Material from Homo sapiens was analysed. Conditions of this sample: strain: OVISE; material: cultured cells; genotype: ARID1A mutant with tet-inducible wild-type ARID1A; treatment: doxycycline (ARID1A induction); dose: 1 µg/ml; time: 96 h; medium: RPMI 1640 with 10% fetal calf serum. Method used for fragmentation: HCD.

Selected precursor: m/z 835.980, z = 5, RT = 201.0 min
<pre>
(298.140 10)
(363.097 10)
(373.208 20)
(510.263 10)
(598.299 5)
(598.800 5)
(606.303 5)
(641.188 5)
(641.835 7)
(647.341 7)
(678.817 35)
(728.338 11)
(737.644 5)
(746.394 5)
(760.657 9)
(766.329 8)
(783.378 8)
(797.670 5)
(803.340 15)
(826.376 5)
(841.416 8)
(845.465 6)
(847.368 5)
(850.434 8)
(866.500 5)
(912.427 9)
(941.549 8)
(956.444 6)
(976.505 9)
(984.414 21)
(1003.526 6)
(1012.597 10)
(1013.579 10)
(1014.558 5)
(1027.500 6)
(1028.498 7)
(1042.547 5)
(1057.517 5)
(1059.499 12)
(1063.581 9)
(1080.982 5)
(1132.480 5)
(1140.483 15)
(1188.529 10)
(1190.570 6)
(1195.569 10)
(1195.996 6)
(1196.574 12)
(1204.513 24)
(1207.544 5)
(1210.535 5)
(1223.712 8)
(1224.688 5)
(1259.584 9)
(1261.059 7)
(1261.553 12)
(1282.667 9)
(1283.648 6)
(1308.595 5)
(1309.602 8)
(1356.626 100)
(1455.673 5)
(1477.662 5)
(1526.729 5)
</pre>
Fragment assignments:
* 1356.626 = y11
* 678.817 = y11(2+)
* 1204.513 = b22(2+)
* 373.208 = y3
* 803.340 = b22(3+)
* 1140.483 = b21(2+)
* 1059.499 = y8
* 1261.553 = b23(2+) 13C
* 728.338 = y12(2+)
* 298.140 = internal-PAE
* 510.263 = y4
* 363.097 = b3
* 1188.529 = y9
* 1259.584 = y10
* 912.427 = y7
* 760.657 = b21(3+)
* 783.378 = y6
* 1261.059 = b23(2+)
* 1195.996 = b22-NH3(2+)
* 1526.729 = y13
* 641.188 = b5
* 1455.673 = y12
Hits:
1. C[Carbamidomethyl]SDYDSDGSHDLIGTFHTSLAQLQAVPAEFEC[Carbamidomethyl]IHPEK as its M+1 isotope (prob. 85%)
2. C[Carbamidomethyl]SDYDSDGSHDLIGTFHTSLAQLQ[Deamidated]AVPAEFEC[Carbamidomethyl]IHPEK (prob. 5%)
Modifications: carbamidomethylation on C1 and carbamidomethylation on C32 | Formula: C180H268N48O63S2 | Calculated monoisotopic mass: 4173.8684 Da | From protein: Copine-1 (CPNE1, Q99829)